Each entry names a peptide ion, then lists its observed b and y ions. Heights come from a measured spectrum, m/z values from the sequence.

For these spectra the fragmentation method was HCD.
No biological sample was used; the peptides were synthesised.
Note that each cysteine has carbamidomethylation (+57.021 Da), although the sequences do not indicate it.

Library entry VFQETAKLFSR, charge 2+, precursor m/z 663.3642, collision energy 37
175.119(25) y1;
247.144(29) b2;
262.151(16) y2;
325.703(3) y5 2+;
361.221(2) y6 2+;
375.203(16) b3;
409.219(38) y3;
411.745(7) y7 2+;
476.267(8) y8 2+;
522.303(65) y4;
540.296(16) y9 2+;
613.830(28) y10 2+;
650.398(45) y5;
721.436(55) y6;
822.483(95) y7;
917.509(2) b8;
951.526(100) y8;
1079.584(75) y9;
1226.653(10) y10

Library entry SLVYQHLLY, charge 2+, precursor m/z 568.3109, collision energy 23
182.081(63) y1;
201.123(100) b2;
295.165(11) y2;
300.192(38) b3;
364.690(1) b6 2+;
418.719(2) y6 2+;
421.232(15) b7 2+;
463.255(3) b4;
468.253(32) y7 2+;
477.774(18) b8 2+;
524.795(2) y8 2+;
545.308(9) y4;
673.367(9) y5;
728.373(3) b6;
836.430(42) y6;
841.457(17) b7;
935.499(43) y7;
954.541(28) b8

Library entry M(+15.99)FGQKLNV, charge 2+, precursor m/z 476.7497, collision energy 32
118.086(53) y1;
232.129(50) y2;
295.111(56) b2;
329.698(8) y6 2+;
352.133(19) b3;
418.210(9) b7 2+;
473.308(43) y4;
480.191(33) b4;
601.367(14) y5;
608.286(25) b5;
658.388(100) y6;
721.370(36) b6;
805.457(29) y7;
835.413(27) b7

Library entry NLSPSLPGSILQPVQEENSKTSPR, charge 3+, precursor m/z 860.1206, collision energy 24
228.134(48) b2;
272.172(2) y2;
315.166(18) b3;
359.204(1) y3;
412.219(1) b4;
460.251(2) y4;
499.251(1) b5;
612.335(9) b6;
686.347(6) y12 2+;
750.376(3) y13 2+;
789.421(1) y7;
806.918(5) y14 2+;
863.460(2) y15 2+;
906.976(2) y16 2+;
935.487(3) y17 2+;
984.013(100) y18 2+;
1040.555(5) y19 2+;
1047.506(2) y9;
1084.071(3) y20 2+;
1132.598(65) y21 2+;
1175.565(2) y10;
1176.114(22) y22 2+;
1371.686(11) y12;
1499.745(2) y13

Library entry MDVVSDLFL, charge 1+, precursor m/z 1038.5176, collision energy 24
247.075(3) b2;
279.170(7) y2;
346.143(22) b3;
392.254(2) y3;
445.212(23) b4;
532.244(10) b5;
594.313(13) y5;
647.271(49) b6;
693.382(8) y6;
760.355(100) b7;
907.423(78) b8

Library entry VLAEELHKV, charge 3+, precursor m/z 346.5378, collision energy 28
118.086(8) y1;
192.124(2) y3 2+;
213.160(28) b2;
246.181(73) y2;
248.666(4) y4 2+;
313.187(7) y5 2+;
377.708(22) y6 2+;
383.240(100) y3;
413.227(86) y7 2+;
469.769(19) y8 2+;
496.324(45) y4;
625.367(92) y5;
754.409(99) y6;
825.446(89) y7

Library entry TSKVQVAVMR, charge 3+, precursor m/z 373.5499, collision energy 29
175.119(32) y1;
189.087(7) b2;
203.118(5) y3 2+;
272.658(1) b5 2+;
306.159(38) y2;
317.182(3) b3;
405.228(66) y3;
416.250(8) b4;
465.781(8) y8 2+;
476.265(100) y4;
509.297(11) y9 2+;
544.309(17) b5;
575.333(32) y5;
643.377(5) b6;
703.392(39) y6;
802.460(36) y7